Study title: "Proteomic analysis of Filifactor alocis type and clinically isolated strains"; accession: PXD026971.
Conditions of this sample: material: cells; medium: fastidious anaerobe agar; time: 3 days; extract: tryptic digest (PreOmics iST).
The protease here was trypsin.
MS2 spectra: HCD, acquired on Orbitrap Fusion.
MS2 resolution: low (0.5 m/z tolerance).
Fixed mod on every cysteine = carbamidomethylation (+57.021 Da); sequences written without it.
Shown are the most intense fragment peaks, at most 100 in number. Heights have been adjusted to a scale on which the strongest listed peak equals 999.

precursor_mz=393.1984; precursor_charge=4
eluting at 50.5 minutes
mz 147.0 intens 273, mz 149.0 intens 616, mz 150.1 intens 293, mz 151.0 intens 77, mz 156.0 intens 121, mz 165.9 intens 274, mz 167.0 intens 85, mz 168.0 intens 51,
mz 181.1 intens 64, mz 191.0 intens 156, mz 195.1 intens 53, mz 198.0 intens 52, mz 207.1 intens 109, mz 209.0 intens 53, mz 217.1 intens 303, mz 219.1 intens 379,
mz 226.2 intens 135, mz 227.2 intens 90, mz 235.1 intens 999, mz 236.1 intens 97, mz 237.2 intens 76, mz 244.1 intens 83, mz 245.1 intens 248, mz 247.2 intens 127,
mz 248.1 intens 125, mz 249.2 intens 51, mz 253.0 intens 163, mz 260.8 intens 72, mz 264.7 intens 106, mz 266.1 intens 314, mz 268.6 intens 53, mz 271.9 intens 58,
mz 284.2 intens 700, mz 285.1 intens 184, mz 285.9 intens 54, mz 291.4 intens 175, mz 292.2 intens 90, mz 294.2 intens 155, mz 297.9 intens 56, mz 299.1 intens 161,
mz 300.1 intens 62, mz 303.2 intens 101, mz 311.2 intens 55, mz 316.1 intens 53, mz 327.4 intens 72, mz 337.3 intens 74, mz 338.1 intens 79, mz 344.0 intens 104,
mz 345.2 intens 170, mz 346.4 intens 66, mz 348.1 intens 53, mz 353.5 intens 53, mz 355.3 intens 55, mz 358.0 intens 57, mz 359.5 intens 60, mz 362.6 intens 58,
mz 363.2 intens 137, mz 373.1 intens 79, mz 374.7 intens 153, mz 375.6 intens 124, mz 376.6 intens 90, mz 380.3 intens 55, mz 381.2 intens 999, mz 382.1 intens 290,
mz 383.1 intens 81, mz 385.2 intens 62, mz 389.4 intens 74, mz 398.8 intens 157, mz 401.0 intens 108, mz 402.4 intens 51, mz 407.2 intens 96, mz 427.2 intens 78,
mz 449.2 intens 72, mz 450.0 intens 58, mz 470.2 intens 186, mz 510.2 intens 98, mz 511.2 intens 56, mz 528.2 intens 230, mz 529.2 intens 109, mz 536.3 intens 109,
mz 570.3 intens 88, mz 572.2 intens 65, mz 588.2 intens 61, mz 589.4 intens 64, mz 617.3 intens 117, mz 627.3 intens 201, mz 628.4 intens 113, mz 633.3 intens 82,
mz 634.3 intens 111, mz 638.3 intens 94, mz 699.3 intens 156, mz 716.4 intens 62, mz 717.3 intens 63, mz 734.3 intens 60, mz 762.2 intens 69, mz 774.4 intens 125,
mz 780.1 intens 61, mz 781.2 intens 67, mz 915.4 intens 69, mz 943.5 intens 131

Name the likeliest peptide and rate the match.
YYKDEPFVFPHK
Certainty: 99%
Competing matches: none in contention

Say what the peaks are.
147.0 [y1] | 191.0 [y3²⁺] | 264.7 [y4²⁺] | 266.1 [y2-H2O] | 284.2 [y2] | 299.1 [a2] | 363.2 [y3-H2O] | 381.2 [y3] | 382.1 [y3 iso1] | 398.8 [b6²⁺] | 510.2 [y4-H2O] | 528.2 [y4] | 529.2 [y4 iso1] | 570.3 [b4] | 627.3 [y5] | 699.3 [b5] | 774.4 [y6] | 943.5 [b7]

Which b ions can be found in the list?
b4, b5, b6 and b7.

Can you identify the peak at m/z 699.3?
m/z 699.3 corresponds to b5, i.e. the first 5 residues (YYKDE), charge 1+.